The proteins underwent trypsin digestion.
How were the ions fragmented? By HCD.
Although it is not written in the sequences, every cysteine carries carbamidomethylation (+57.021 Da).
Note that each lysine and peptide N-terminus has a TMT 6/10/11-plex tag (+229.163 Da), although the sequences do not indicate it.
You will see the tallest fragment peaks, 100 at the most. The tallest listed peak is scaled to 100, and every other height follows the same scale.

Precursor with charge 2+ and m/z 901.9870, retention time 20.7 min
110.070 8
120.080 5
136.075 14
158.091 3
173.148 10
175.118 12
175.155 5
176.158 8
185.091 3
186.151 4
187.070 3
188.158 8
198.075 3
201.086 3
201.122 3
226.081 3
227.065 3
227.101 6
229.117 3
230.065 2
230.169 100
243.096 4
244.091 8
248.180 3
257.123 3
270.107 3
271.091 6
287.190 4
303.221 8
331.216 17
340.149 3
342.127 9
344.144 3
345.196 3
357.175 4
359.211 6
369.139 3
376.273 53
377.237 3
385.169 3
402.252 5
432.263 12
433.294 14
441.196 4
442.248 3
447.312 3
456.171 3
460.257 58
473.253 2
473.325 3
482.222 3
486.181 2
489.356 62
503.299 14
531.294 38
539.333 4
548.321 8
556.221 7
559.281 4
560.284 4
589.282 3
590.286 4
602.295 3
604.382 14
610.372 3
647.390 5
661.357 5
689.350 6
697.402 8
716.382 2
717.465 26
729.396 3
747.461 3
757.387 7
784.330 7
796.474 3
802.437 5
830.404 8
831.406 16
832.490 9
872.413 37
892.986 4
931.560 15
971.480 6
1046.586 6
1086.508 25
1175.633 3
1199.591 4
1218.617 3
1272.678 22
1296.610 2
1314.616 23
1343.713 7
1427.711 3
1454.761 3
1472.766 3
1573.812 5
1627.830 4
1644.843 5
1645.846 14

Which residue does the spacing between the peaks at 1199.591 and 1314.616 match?
Gap: 115.025 | Match: aspartate (D) | Residue mass: 115.027

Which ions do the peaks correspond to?
201.086: internal EA
201.122: internal DL-CO
227.101: internal PE
229.117: internal DL
230.169: whole tag
303.221: a1
331.216: b1
342.127: internal PED
344.144: internal EDV
376.273: y1
432.263: a2
441.196: internal PEDV
442.248: b2-H2O
460.257: b2
489.356: y2
503.299: a3
531.294: b3
556.221: internal PEDVD
604.382: y3
717.465: y4
729.396: a5
757.387: b5
832.490: y5
872.413: b6
892.986: p-H2O^2
931.560: y6
971.480: b7
1046.586: y7
1086.508: b8
1175.633: y8
1199.591: b9
1272.678: y9
1296.610: b10-H2O
1314.616: b10
1343.713: y10
1427.711: b11
1472.766: y11

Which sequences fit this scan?
TEAPEDVDLDLK
Confidence: almost certain

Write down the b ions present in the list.
b1, b2, b3, b5, b6, b7, b8, b9, b10 and b11.

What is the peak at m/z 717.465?
m/z 717.465 is labelled y4, which refers to the last 4 residues (LDLK), charge 1+.